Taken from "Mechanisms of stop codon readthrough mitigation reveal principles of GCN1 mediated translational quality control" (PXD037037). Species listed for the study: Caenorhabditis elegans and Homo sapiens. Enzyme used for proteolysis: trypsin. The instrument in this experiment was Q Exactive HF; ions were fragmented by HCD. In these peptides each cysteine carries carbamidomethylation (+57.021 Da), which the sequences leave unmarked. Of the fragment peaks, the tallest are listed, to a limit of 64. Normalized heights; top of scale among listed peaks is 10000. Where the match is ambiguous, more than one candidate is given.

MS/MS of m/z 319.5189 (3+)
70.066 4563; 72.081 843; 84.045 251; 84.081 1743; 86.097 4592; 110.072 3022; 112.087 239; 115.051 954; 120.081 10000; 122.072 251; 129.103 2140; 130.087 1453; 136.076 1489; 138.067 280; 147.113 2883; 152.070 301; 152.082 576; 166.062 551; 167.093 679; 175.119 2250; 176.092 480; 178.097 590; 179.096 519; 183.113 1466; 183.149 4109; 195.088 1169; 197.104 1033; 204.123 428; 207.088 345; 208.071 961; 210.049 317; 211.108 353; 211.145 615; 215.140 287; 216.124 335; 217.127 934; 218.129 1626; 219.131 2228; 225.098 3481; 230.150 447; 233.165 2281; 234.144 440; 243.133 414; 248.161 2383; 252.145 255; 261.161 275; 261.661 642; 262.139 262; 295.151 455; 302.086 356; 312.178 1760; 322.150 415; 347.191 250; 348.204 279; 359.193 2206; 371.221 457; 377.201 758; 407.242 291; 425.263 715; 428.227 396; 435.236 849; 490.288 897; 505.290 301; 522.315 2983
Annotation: y1 +R 175.119 | y2 +H 312.178 | y3 +I 425.263 | y4 +P 522.315 | y4++ 261.661 | b2 +SH 225.098 | b3 +P 322.150 | b4 +I 435.236 | y2-NH3 295.151 | y4-NH3 505.290 | b2-H2O 207.088 | a2 197.104 | a4 407.242 | int(HPI) 348.204 | Imm-P 70.066 | Imm-L/I 86.097 | Imm-H 110.072 | Imm-R-NH3 112.087
First choice: SHPIPIHR
Match probability: 99%
Modified residues: none | Chemical formula: C43H69N15O10 | Mass error: -0.3 ppm | Source protein: LITAF domain-containing protein (CELE_Y87G2A.19, Q56VY4) | Protein's organism: Caenorhabditis elegans | Order not shown by the fragments: S1-H2